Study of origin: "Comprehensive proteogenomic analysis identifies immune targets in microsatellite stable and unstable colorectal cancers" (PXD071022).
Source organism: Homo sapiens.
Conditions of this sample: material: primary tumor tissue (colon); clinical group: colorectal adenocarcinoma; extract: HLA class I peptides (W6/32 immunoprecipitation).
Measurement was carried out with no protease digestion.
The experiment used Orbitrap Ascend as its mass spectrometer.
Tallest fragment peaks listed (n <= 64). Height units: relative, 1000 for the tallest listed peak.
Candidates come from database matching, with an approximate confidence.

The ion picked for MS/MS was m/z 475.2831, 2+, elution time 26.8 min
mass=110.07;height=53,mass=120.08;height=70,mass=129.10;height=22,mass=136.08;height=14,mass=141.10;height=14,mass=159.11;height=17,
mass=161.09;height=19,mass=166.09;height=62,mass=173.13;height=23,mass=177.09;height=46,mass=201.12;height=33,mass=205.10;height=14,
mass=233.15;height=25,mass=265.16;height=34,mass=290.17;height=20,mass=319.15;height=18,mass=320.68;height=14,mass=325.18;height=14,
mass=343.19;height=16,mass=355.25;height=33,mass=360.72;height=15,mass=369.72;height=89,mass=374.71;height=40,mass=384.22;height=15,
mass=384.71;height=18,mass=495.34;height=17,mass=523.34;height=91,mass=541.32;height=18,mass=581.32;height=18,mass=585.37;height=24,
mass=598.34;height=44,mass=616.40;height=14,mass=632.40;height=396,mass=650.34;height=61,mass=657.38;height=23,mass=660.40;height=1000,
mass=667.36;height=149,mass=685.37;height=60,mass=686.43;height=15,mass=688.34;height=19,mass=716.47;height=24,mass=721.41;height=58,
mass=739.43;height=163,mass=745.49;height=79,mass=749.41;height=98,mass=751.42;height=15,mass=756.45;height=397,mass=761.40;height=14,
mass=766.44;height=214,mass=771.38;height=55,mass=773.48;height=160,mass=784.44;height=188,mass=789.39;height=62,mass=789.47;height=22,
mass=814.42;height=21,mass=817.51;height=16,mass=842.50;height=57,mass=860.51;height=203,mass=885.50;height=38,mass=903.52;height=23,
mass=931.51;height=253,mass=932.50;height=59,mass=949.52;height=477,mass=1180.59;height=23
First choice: VVRPAHISA
Confidence: 0.99
Other candidates: nothing close
Calculated monoisotopic mass: 948.5505 Da | Error: +1.2 ppm | Explained intensity: 47% | Protein match: Succinate dehydrogenase [ubiquinone] cytochrome b small subunit, mitochondrial (SDHD, O14521) | Precursor neutral mass: 948.552 Da | Residues whose order the peaks leave open: P4-A5
Interpreted peaks: 110.07 H immonium, 177.09 y2, 290.17 y3, 355.25 b3, 495.34 a5, 523.34 b5, 632.40 a6, 660.40 b6, 745.49 a7, 751.42 y7, 756.45 b7-NH3, 773.48 b7, 842.50 b8-H2O, 860.51 b8